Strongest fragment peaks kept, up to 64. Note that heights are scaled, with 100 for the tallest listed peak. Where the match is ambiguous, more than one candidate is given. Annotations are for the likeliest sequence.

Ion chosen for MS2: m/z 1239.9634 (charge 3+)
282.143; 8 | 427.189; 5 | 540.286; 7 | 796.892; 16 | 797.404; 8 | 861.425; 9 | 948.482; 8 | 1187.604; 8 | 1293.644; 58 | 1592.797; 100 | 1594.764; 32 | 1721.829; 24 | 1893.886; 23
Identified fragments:
  948.482 y10
  1293.644 y13
  1592.797 y16
  796.892 y16(2+)
  1721.829 y17
  861.425 y17(2+)
  1893.886 y19
  427.189 b5-H2O
  540.286 b6-H2O
Proposed peptide: GAQSTLWGSQAVGGVVNIVTAEPTTPFTSSLSAEAGAR - possible

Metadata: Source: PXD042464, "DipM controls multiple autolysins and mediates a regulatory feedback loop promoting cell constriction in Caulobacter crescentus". The sample was taken from Caulobacter vibrioides. Sample conditions: strain: NA1000 derivative; material: cells; extract: anti-FLAG co-immunoprecipitation after formaldehyde crosslinking. The enzyme used for digestion was trypsin. MS/MS on Q Exactive Plus, fragmentation by HCD.